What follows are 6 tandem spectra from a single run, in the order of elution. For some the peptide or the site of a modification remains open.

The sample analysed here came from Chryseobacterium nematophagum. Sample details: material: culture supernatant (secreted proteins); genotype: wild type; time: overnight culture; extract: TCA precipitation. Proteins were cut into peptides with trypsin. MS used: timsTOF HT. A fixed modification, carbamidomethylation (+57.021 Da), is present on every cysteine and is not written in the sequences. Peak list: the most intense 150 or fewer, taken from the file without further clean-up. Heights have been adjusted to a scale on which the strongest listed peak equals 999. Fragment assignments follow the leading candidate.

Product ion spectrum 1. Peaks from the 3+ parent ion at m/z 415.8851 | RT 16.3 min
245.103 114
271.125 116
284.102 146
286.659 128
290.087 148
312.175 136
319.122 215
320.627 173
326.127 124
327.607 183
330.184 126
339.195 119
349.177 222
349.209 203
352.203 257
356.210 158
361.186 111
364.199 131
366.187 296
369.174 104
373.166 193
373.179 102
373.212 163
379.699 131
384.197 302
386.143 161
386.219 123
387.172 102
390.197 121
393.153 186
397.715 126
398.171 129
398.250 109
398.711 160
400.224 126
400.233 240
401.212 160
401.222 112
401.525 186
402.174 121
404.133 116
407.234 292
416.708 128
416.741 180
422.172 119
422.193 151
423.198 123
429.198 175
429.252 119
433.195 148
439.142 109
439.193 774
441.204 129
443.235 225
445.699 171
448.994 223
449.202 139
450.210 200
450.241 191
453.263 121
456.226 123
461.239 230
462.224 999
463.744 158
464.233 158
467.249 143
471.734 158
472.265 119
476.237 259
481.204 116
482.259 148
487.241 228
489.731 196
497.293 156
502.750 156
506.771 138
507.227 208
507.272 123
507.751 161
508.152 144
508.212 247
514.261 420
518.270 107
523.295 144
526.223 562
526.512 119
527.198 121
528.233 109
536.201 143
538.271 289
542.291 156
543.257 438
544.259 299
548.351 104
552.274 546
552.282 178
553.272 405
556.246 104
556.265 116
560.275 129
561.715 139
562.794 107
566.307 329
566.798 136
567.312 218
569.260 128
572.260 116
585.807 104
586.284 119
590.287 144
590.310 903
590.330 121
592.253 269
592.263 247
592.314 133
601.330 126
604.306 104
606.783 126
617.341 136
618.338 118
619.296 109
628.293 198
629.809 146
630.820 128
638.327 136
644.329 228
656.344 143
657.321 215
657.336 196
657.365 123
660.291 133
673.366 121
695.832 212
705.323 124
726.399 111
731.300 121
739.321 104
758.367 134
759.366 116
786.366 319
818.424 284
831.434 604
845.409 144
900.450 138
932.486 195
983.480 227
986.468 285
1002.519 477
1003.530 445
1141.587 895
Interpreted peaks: none made
Candidate sequences: unassigned
Measured neutral mass: 1244.633 Da

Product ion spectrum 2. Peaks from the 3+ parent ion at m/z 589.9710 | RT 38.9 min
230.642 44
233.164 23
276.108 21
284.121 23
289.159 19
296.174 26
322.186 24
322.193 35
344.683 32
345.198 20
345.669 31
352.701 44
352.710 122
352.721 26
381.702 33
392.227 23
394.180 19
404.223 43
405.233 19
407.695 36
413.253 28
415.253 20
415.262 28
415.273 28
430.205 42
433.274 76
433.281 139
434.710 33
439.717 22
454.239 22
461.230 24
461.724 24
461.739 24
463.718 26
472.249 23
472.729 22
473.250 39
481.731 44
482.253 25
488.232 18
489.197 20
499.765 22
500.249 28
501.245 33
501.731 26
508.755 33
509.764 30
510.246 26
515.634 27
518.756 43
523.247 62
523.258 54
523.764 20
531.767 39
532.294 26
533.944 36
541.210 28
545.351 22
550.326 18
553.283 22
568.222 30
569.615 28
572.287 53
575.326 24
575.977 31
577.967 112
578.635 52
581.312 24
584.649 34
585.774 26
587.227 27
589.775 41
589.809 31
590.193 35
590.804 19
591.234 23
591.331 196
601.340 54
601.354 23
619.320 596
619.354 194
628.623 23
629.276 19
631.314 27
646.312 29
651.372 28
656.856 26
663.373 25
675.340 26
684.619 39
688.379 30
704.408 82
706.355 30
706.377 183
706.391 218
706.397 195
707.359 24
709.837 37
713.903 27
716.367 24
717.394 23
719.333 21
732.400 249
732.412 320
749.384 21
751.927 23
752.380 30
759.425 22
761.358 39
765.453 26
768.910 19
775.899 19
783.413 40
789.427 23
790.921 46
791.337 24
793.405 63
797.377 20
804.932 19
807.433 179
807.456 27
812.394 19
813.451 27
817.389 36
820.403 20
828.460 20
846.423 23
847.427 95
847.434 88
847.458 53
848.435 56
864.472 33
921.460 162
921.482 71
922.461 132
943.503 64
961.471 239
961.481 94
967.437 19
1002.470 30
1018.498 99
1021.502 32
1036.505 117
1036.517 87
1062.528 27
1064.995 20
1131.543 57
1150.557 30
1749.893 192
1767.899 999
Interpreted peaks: y4 (433.274) | y5 +W (619.354) | y6 +S (706.391) | y7 +T (807.433) | y7 2+ (404.223) | y8 +N (921.482) | y9 +N(deam) (1036.505) | y9 2+ (518.756) | y12 2+ +DFI (706.355) | b4 (472.249) | b5 +F (619.320) | b6 +I (732.400) | b7 +N(deam) (847.434) | b8 +N (961.471) | b9 +T (1062.528) | b9 2+ (531.767) | y4-H2O (415.262) | y5-H2O (601.340) | y6-H2O (688.379) | y7-H2O (789.427) | y9-H2O (1018.498) | y9-NH3 2+ (510.246) | b4-H2O (454.239) | b8-NH3 2+ (472.729) | b9-NH3 2+ (523.247) | b10-H2O (1131.543) | b12-H2O 2+ (709.837) | a6 (704.408) | p (1767.899) | internal WTGK (473.250) | b7 isotope (848.435)
Candidate sequences:
* SLRDFIN(deam)NTSWTGKK: 0.95
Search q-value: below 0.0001 | Measured neutral mass: 1766.891 Da | Order not shown by the fragments: S1-R3, T12-K15

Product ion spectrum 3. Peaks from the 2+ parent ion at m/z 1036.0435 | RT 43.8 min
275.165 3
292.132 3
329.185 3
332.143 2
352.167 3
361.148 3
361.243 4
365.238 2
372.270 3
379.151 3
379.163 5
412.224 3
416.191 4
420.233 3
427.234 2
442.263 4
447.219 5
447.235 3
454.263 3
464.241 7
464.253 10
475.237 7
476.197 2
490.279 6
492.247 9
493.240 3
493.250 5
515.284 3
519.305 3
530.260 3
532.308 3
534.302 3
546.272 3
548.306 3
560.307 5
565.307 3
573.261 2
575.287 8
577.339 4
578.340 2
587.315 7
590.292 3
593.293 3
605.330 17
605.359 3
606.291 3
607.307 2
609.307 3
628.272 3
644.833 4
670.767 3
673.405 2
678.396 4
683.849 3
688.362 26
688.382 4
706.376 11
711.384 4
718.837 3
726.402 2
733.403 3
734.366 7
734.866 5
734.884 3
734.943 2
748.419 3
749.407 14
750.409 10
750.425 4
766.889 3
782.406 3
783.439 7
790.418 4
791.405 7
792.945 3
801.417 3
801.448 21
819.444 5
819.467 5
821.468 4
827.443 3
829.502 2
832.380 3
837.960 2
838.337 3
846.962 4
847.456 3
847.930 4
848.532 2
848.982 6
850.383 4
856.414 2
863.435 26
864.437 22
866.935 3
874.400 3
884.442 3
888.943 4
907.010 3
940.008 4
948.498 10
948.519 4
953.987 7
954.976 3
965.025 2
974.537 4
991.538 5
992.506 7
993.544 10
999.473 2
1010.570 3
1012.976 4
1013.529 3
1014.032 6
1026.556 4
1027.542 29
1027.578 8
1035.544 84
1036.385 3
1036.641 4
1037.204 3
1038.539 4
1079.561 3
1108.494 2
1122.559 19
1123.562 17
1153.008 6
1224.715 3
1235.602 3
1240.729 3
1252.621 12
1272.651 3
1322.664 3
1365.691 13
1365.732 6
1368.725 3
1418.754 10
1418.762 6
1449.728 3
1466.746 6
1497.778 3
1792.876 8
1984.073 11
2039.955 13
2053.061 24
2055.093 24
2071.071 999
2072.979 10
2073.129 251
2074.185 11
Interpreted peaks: y3 +TIK (361.243) | y4 +Q(deam) (490.279) | y7 +GTT (749.407) | y11 (1252.621) | y12 +L (1365.691) | y13 +T (1466.746) | y14 2+ +L (790.418) | y15 2+ +L (846.962) | y18 2+ +GAY (992.506) | b4 (379.163) | b5 +L (492.247) | b6 +L (605.330) | b7 +T (706.376) | b8 +L (819.467) | b9 +E (948.498) | b10 +M (1079.561) | b12 +KD (1322.664) | b15 2+ +GTT (791.405) | y11-NH3 (1235.602) | y13-NH3 (1449.728) | y15-H2O 2+ (837.960) | b4-H2O (361.148) | b6-H2O (587.315) | b7-H2O (688.362) | b8-H2O (801.448) | b18-H2O 2+ (953.987) | a5 (464.253) | a6 (577.339) | p (2071.071) | b5 isotope (493.250) | a6 isotope (578.340) | y7 isotope (750.409)
Candidate sequences:
* SGAYLLTLEMKDGTTQ(deam)TIK: 0.50
* something else: 0.50
Measured neutral mass: 2070.072 Da

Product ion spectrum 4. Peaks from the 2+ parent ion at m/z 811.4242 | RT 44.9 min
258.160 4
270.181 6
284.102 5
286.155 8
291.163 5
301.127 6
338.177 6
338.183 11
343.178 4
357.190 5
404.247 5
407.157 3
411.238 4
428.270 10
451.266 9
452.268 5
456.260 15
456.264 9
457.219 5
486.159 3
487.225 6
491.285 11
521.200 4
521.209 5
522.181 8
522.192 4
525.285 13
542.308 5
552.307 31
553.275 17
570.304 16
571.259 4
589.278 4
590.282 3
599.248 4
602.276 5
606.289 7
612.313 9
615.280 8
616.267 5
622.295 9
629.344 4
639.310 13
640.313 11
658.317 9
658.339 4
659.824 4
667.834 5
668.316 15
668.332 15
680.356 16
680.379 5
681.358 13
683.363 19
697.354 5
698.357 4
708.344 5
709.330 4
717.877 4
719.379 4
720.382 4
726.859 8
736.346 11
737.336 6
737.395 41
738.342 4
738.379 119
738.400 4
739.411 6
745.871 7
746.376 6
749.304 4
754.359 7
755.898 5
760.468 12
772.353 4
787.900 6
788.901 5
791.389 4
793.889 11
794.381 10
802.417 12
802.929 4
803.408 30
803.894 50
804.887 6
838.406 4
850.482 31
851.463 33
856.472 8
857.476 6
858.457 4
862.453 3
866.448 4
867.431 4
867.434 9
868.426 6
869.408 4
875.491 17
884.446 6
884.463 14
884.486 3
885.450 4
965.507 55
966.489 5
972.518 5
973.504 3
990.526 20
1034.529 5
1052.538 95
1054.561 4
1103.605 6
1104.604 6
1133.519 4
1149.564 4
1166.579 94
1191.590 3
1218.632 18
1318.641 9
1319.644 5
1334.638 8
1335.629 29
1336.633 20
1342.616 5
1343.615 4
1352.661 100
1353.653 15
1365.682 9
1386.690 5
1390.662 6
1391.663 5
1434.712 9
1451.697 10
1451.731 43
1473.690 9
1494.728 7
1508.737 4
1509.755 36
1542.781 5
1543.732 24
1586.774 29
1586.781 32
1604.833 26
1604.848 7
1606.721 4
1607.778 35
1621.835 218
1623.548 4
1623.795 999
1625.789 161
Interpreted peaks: y2 +YR (338.183) | y3 +I (451.266) | y6 +GQ(deam)T (738.379) | y7 +I (851.463) | y8 +N (965.507) | y9 +S (1052.538) | y10 +N (1166.579) | y11 +W (1352.661) | y12 +V (1451.731) | y13 +G (1508.737) | b3 +IGV (270.181) | b4 +W (456.260) | b5 +N (570.304) | b8 +SNI (884.463) | y9-H2O (1034.529) | y10-NH3 (1149.564) | y11-H2O (1334.638) | y11-NH3 (1335.629) | y11-H2O 2+ (667.834) | y11-NH3 2+ (668.316) | y12-NH3 (1434.712) | y13-H2O 2+ (745.871) | b5-NH3 (553.275) | b7-NH3 (754.359) | b8-H2O (866.448) | b8-NH3 (867.434) | a5 (542.308) | a8 (856.472) | p-H2O 2+ (802.417) | p (1621.835) | internal GVW (343.178) | internal GVWN (457.219) | y3 isotope (452.268) | y13-H2O 2+ isotope (746.376) | a8 isotope (857.476) | y11-NH3 isotope (1336.633) | y11 isotope (1353.653)
Candidate sequences:
* IGVWNSNIGQ(deam)TIYR: 0.95
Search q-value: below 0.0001 | Protein's organism: Chryseobacterium nematophagum | Measured neutral mass: 1620.834 Da | Order not shown by the fragments: G9-T11, Y13-R14

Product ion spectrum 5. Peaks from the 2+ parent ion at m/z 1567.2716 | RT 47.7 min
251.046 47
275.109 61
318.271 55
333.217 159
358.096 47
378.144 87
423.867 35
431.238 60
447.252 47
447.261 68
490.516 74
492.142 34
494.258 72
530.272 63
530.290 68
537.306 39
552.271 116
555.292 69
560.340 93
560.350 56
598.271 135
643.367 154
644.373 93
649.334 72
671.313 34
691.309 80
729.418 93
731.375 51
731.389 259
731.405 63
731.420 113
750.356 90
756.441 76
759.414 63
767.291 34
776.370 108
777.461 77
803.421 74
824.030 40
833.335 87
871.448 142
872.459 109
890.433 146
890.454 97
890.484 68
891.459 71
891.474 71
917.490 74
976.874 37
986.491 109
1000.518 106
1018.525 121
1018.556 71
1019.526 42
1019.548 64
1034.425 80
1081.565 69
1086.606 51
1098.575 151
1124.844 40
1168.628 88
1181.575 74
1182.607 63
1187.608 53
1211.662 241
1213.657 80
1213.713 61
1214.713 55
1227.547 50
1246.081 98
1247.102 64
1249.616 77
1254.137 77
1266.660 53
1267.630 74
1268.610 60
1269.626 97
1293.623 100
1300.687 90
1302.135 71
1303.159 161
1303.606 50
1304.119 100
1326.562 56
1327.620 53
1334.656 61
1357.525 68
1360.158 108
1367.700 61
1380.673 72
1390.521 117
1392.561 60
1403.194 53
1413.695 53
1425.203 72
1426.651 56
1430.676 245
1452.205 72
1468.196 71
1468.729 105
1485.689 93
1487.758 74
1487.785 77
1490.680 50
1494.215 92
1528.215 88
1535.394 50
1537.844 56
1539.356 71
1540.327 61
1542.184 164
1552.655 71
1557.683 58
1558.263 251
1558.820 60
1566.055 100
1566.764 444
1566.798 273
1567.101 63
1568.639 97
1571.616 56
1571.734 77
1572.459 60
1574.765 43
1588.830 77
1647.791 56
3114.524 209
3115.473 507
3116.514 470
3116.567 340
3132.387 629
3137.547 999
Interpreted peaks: y3 +VSK (333.217) | y4 +N (447.261) | y5 +L (560.340) | y8 +AN(deam)G (803.421) | y9 +S (890.454) | y10 +Q (1018.525) | y11 +Y (1181.575) | y12 +S (1268.610) | y23 2+ (1246.081) | b5 (530.290) | b6 +L (643.367) | b8 +NN (871.448) | b10 +NL (1098.575) | b11 +I (1211.662) | y10-H2O (1000.518) | y24-H2O 2+ (1293.623) | b10-NH3 (1081.565) | b13-H2O (1367.700) | p-H2O 2+ (1558.263) | b6 isotope (644.373) | b8 isotope (872.459) | y9 isotope (891.459) | y10 isotope (1019.526)
Candidate sequences:
* VTSEILNNNLISSTTDYSYQSAN(deam)GLNVSK: 0.45
* something else: 0.55
Measured neutral mass: 3132.529 Da

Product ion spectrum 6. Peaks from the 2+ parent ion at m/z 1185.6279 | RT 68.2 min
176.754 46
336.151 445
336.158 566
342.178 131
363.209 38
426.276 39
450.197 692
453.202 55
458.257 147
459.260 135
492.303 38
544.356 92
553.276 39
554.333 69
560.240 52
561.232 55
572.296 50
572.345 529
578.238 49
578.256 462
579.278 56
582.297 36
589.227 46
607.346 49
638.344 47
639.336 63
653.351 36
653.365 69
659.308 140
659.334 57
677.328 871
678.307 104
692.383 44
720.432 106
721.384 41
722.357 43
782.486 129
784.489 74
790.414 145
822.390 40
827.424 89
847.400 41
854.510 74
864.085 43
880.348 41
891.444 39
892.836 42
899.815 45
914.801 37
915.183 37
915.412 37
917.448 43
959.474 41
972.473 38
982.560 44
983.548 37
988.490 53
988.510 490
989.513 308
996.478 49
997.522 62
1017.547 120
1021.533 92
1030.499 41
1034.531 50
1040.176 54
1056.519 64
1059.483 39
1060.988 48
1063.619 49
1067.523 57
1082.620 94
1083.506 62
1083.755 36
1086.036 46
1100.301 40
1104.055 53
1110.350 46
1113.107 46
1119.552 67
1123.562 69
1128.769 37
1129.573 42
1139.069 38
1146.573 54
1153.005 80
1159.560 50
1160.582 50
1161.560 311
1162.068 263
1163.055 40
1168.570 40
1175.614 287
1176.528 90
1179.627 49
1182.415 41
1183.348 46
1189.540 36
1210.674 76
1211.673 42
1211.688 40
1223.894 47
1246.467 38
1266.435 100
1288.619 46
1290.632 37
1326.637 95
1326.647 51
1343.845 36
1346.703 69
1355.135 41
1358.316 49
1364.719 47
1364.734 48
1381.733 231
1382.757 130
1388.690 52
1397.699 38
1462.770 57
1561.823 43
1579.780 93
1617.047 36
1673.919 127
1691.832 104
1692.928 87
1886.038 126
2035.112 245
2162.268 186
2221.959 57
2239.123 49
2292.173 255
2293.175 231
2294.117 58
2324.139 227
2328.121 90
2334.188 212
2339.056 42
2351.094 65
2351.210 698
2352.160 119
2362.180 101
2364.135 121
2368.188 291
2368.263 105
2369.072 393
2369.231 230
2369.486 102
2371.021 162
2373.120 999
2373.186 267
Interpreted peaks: y3 +PGY (336.158) | y4 +N (450.197) | y5 +Q (578.256) | y6 +V (677.328) | y7 +I (790.414) | y8 +T (891.444) | y9 +P (988.510) | y11 +GN (1159.560) | y12 +Q(deam) (1288.619) | b5 (572.345) | b7 +PL (782.486) | b9 +AE (982.560) | b11 +VQ(deam) (1210.674) | b13 +GN (1381.733) | b16 +PTI (1692.928) | y5-NH3 (561.232) | b5-H2O (554.333) | b10-H2O (1063.619) | b13-NH3 (1364.719) | b15-H2O (1561.823) | p (2369.231) | internal VQN (342.178) | internal PLAEVQ(deam) (639.336) | internal PTIVQN (653.365) | y9 isotope (989.513) | b11 isotope (1211.673) | b11 isotope (1211.688)
Candidate sequences:
* FTLPIPLAEVQ(deam)GNPTIVQNPGY with an M+1 precursor: 0.85
* FTLPIPLAEVQGN(deam)PTIVQNPGY with an M+1 precursor: 0.05
Measured neutral mass: 2369.241 Da (M+1 peak) | Order not shown by the fragments: F1-I5, P6-L7, A8-E9, G12-N13, P20-Y22